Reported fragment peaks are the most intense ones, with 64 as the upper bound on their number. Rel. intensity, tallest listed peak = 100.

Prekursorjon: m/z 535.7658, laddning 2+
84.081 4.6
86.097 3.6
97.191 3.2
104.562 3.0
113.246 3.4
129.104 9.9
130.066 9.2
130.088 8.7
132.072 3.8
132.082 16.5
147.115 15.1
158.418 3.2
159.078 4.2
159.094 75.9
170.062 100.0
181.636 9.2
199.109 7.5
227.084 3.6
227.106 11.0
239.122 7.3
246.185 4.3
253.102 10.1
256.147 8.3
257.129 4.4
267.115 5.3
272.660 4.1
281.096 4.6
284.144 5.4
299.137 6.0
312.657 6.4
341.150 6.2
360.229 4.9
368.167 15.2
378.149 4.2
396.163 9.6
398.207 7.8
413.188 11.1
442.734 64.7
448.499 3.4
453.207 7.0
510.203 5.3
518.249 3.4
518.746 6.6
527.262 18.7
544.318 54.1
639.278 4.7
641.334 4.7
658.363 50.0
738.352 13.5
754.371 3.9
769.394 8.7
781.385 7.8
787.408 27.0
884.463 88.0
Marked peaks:
imm. K-NH3: 84.081
y1-H2O: 129.104
y1-NH3: 130.088
y1: 147.115
imm. W: 159.094
internal PE-CO: 199.109
internal PE: 227.106
y2: 246.185
a2: 256.147
y5++: 272.660
b2: 284.144
internal NPS: 299.137
internal PEN: 341.150
y3: 360.229
internal PSNV: 398.207
b3: 413.188
y8++: 442.734
b4-NH3: 510.203
precursor-NH3++: 527.262
y5: 544.318
y6-NH3: 641.334
y6: 658.363
y7-H2O: 769.394
y7: 787.408
y8: 884.463
Peptide call: WPENPSNVK, probability 99%
Formula: C48H71N13O15 | Calculated monoisotopic mass: 1069.5193 Da | Matched intensity: 65% | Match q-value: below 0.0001 | Precursor neutral mass: 1069.517 Da | Residues whose order the peaks leave open: P5-S6

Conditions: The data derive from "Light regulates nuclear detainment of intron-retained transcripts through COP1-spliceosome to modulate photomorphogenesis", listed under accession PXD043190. Organism(s): Arabidopsis thaliana. The sample: genotype: DCS2 overexpression (YFP tag); treatment: immunoprecipitation bait DCS2 (YFP tag). Peptides were produced with trypsin as the protease. For these measurements the instrument was Orbitrap Fusion and fragmentation was done by HCD.